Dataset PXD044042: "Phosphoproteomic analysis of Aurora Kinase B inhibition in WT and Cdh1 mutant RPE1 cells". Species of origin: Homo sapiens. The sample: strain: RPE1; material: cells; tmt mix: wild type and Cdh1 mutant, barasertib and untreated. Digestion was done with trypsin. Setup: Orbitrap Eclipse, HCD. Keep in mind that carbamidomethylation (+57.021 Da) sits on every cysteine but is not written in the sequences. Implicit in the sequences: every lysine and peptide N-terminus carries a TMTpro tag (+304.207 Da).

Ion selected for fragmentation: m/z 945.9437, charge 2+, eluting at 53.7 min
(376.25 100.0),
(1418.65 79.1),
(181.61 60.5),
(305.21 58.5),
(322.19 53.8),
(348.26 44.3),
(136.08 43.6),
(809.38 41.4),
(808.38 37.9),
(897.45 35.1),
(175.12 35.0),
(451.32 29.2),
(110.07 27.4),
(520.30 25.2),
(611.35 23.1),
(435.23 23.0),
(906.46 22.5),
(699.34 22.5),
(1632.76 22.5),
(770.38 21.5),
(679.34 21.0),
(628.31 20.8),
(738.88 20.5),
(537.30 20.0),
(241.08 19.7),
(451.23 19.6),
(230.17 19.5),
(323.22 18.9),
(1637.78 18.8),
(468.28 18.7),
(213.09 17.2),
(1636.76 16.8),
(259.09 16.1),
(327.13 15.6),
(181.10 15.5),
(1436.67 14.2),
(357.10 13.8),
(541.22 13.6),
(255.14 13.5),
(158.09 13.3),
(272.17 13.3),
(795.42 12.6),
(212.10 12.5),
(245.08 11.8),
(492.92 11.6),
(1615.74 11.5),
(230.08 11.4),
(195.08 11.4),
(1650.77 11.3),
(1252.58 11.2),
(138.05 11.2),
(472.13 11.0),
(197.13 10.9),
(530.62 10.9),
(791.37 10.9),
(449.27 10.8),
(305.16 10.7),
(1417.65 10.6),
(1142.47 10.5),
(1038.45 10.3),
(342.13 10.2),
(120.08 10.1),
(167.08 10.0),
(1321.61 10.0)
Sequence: APSLT[Phospho]NDEVEEFR (prob. 0.55) or APS[Phospho]LTNDEVEEFR (prob. 0.45)
Positional isomers that this scan does not fully resolve.
Source protein: Probable ATP-dependent RNA helicase DDX10 (DDX10, Q13206) | Residues: 537-549 | Protein's organism: Homo sapiens | Observed mass: 1889.873 Da
Explained peaks, taking the likeliest candidate: imm. F (120.08) | y1-NH3 (158.09) | y1 (175.12) | y2-NH3 (305.16) | cleaved tag (305.21) | y2 (322.19) | a1 (348.26) | b1 (376.25) | y3 (451.23) | y5 (679.34) | y6 (808.38) | y12-H3PO4 (1417.65)